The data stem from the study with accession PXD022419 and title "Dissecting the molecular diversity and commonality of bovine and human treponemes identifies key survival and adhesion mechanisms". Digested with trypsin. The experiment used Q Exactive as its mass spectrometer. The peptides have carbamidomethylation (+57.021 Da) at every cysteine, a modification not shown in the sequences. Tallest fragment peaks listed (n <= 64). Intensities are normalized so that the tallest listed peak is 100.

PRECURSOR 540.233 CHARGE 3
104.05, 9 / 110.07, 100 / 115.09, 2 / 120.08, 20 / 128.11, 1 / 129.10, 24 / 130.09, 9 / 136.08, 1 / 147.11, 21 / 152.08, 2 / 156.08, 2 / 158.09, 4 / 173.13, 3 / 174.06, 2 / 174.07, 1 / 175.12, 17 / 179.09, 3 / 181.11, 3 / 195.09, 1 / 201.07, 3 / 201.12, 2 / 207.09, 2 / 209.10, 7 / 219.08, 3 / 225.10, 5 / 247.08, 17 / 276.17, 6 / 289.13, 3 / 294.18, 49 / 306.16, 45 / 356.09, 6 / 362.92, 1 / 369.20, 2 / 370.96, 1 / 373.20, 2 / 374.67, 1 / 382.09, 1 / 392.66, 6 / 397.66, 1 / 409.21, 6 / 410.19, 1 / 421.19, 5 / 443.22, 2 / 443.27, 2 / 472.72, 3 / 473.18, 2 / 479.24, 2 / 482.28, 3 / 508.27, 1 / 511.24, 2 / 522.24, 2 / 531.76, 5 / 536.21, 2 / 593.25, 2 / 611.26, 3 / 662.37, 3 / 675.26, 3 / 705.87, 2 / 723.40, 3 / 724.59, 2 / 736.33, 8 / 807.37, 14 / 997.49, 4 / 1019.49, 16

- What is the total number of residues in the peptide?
  Length: 14 residues.

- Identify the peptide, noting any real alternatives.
  HSTM[Oxidation]MAHATVDDMR (probable); alternatively HSTMM[Oxidation]AHATVDDMR (outside chance)
Same sequence; the site is what is uncertain.

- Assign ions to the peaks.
  110.07 = immonium H; 306.16 = y2; 247.08 = int DM; 175.12 = y1; 807.37 = y7; 104.05 = immonium M; 736.33 = y6; 209.10 = int AH; 225.10 = b2; 421.19 = y3; 158.09 = y1-NH3; 611.26 = b6-CH4SO; 675.26 = b6; 289.13 = y2-NH3; 219.08 = int DM-CO; 472.72 = y8²⁺; 173.13 = int TV-CO; 181.11 = int AH-CO; 536.21 = y4; 473.18 = b4; 201.12 = int TV; 207.09 = b2-H2O; 397.66 = b7-H2O²⁺